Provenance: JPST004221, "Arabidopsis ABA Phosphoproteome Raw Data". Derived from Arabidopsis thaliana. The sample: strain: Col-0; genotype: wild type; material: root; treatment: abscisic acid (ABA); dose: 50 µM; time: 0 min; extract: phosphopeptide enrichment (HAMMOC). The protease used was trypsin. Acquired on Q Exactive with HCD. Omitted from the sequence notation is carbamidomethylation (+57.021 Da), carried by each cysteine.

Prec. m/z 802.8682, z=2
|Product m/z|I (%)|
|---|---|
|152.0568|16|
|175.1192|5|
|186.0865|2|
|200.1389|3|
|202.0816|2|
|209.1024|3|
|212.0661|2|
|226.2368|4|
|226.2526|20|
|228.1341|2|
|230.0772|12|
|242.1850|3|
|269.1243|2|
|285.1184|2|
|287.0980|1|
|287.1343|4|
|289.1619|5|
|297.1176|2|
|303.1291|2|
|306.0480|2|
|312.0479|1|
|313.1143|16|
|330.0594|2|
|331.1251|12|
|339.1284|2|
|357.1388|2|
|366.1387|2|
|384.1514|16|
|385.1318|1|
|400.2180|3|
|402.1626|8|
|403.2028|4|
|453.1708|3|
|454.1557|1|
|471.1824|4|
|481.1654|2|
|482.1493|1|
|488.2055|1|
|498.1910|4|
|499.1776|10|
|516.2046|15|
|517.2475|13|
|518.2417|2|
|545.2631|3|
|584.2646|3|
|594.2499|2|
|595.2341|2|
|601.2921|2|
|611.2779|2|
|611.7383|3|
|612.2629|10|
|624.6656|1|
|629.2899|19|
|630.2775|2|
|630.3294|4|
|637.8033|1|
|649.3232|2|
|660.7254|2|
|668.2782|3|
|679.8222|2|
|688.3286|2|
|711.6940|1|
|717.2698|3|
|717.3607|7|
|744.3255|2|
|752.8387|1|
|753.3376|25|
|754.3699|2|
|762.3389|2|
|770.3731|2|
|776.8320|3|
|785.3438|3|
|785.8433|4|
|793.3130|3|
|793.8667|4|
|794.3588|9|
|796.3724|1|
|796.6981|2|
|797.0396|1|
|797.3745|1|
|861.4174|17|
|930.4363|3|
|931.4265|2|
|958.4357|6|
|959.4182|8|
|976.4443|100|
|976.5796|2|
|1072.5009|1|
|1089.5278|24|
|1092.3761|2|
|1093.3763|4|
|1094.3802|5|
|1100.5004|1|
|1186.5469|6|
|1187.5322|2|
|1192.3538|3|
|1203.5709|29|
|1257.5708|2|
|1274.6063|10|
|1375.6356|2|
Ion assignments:
ion	m/z
y_1	175.1192
int(AN)	186.0865
int(NI-CO)	200.1389
a_2	202.0816
b_2-H2O	212.0661
int(NI)	228.1341
b_2	230.0772
int(NTA-H2O)	269.1243
int(NTA)	287.1343
y_2	289.1619
a_3	303.1291
b_3-H2O	313.1143
b_3	331.1251
b_4-H2O	384.1514
b_4-NH3	385.1318
int(TANI)	400.2180
b_4	402.1626
y_3	403.2028
b_5-H2O	498.1910
b_5-NH3	499.1776
b_5	516.2046
y_4	517.2475
y_10²⁺	545.2631
a_6	601.2921
b_6-H2O	611.2779
b_6-NH3	612.2629
b_6	629.2899
y_5	630.3294
y_12²⁺	637.8033
y_13-NH3²⁺	679.8222
y_13²⁺	688.3286
y_6	717.3607
b_7	744.3255
precursor-H2O²⁺	793.8667
precursor-NH3²⁺	794.3588
y_8	861.4174
y_9-H2O	958.4357
y_9-NH3	959.4182
y_9	976.4443
y_10-NH3	1072.5009
y_10	1089.5278
y_11-NH3	1186.5469
y_11	1203.5709
y_12-NH3	1257.5708
y_12	1274.6063
Call: DNTANIN[Deamidated]GSSINNNR [firm]
Modified residues: deamidation on N7
Formula: C61H101N23O28
Theoretical neutral mass: 1603.7186 Da
Precursor error: +2.0 ppm
Bond coverage: 12 of 14
Order not shown by the fragments: D1-N2, G8-S9